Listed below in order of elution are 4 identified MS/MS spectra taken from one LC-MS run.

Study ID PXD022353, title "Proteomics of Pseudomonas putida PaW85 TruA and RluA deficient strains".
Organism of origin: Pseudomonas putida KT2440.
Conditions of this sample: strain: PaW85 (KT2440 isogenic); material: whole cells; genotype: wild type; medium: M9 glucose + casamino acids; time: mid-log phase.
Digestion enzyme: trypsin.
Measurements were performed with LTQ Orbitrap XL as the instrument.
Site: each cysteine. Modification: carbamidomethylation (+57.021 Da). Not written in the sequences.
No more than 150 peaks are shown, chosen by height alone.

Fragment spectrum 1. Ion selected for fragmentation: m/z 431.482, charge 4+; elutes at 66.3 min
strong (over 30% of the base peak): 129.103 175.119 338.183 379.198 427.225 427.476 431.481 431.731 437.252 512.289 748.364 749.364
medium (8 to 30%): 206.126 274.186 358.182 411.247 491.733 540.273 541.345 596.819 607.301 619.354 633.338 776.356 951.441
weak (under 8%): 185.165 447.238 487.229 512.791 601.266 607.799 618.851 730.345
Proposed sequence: RGGSENVLRDEVHVR, 90%
Mods: none
Share of listed intensity explained: 43%
Species: Pseudomonas putida
Peak annotations: 175.119 is y1+; 274.186 is y2+; 411.247 is y3+; 206.126 is y3++; 512.289 is y8++; 618.851 is y10++; 358.182 is b4+; 487.229 is b5+; 601.266 is b6+; 607.301 is b11++; 447.238 is y7-NH3++; 427.225 is precursor-NH3++++; 431.481 is precursor++++; 427.476 is precursor-NH3++++ isotope; 431.731 is precursor++++ isotope; 512.791 is y8++ isotope; 607.799 is b11++ isotope

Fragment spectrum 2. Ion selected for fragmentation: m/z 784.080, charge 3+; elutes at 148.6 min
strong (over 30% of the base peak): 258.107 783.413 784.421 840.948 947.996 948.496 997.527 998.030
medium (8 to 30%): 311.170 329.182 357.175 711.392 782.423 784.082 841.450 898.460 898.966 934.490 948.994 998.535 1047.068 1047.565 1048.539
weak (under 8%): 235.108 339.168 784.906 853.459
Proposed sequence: EGAVVVDIRDPQAFAAGHITGAR, 90%
Mods: none
Share of listed intensity explained: 71%
Species: Pseudomonas putida
Peak annotations: 711.392 is y7+; 782.423 is y8+; 853.459 is y9+; 840.948 is y16++; 898.460 is y17++; 947.996 is y18++; 997.527 is y19++; 1047.068 is y20++; 258.107 is b3+; 357.175 is b4+; 339.168 is b4-H2O+; 329.182 is a4+; 784.082 is precursor+++; 841.450 is y16++ isotope; 898.966 is y17++ isotope; 948.496 is y18++ isotope; 948.994 is y18++ 2nd isotope; 998.030 is y19++ isotope; 998.535 is y19++ 2nd isotope; 1047.565 is y20++ isotope

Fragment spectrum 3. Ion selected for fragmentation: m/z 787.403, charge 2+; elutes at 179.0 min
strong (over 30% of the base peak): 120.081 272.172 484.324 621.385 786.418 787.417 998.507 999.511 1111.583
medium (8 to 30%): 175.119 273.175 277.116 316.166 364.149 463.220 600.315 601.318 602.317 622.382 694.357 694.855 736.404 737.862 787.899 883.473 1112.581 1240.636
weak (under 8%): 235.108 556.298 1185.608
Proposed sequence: VSFEIDFDHPVLR, 99%
Mods: none
Share of listed intensity explained: 63%
Species: Pseudomonas putida
Peak annotations: 175.119 is y1+; 484.324 is y4+; 621.385 is y5+; 736.404 is y6+; 883.473 is y7+; 998.507 is y8+; 1111.583 is y9+; 556.298 is y9++; 1240.636 is y10+; 694.357 is y11++; 737.862 is y12++; 463.220 is b4+; 316.166 is b3-H2O+; 235.108 is internal SF; 277.116 is internal FE; 364.149 is internal SFE; 120.081 is immonium F; 694.855 is y11++ isotope; 999.511 is y8+ isotope; 1112.581 is y9+ isotope

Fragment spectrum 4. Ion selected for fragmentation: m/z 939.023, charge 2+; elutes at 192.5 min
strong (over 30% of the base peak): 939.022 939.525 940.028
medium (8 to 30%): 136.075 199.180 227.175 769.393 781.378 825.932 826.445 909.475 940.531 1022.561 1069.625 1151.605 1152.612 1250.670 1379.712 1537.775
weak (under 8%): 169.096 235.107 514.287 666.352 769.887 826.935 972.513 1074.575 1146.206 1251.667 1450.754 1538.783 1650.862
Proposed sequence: LIISAEVELKDLYTGGR, 99%
Mods: none
Share of listed intensity explained: 87%
Species: Pseudomonas putida
Peak annotations: 666.352 is y6+; 781.378 is y7+; 909.475 is y8+; 1022.561 is y9+; 1151.605 is y10+; 1250.670 is y11+; 1379.712 is y12+; 1450.754 is y13+; 1537.775 is y14+; 769.393 is y14++; 1650.862 is y15+; 825.932 is y15++; 227.175 is b2+; 199.180 is a2+; 939.022 is precursor++; 136.075 is immonium Y; 939.525 is precursor++ isotope; 940.028 is precursor++ 2nd isotope; 940.531 is precursor++ 3rd isotope; 1152.612 is y10+ isotope; 1251.667 is y11+ isotope; 1538.783 is y14+ isotope